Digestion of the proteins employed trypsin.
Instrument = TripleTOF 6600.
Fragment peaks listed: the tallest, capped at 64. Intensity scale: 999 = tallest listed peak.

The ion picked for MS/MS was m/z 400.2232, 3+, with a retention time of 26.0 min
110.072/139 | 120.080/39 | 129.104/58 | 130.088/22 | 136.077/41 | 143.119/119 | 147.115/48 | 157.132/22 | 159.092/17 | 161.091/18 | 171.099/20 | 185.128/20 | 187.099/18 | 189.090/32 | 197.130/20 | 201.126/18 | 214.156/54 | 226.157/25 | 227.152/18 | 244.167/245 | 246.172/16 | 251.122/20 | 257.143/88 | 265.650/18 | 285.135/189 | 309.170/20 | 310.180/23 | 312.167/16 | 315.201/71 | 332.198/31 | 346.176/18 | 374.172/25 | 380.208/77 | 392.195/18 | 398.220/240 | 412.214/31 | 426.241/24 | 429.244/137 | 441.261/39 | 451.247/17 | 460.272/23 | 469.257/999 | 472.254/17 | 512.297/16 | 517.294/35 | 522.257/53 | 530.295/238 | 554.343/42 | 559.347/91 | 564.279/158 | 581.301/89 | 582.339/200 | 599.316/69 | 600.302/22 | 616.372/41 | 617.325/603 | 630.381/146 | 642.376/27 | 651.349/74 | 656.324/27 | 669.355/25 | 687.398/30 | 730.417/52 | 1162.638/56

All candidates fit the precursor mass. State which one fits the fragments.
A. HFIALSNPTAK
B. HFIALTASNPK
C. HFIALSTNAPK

Result: C, HFIALSTNAPK.

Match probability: 99%
Ions assigned: 110.072 H immonium, 120.080 F immonium, 129.104 y_1-H2O+, 130.088 y_1-NH3+, 147.115 y_1+, 157.132 IA-CO internal, 161.091 ST-CO internal, 185.128 IA internal, 189.090 ST internal, 201.126 LS internal, 226.157 y_2-H2O+, 244.167 y_2+, 257.143 a_2+, 265.650 y_5++, 285.135 b_2+, 309.170 y_6++, 315.201 y_3+, 332.198 FIA internal, 374.172 STNA internal, 380.208 b_3-H2O+, 398.220 b_3+, 412.214 y_4-NH3+, 429.244 y_4+, 441.261 a_4+, 451.247 b_4-H2O+, 469.257 b_4+, 512.297 y_5-H2O+, 530.295 y_5+, 554.343 a_5+, 582.339 b_5+, 599.316 y_6-H2O+, 600.302 y_6-NH3+, 617.325 y_6+, 651.349 b_6-H2O+, 669.355 b_6+, 730.417 y_7+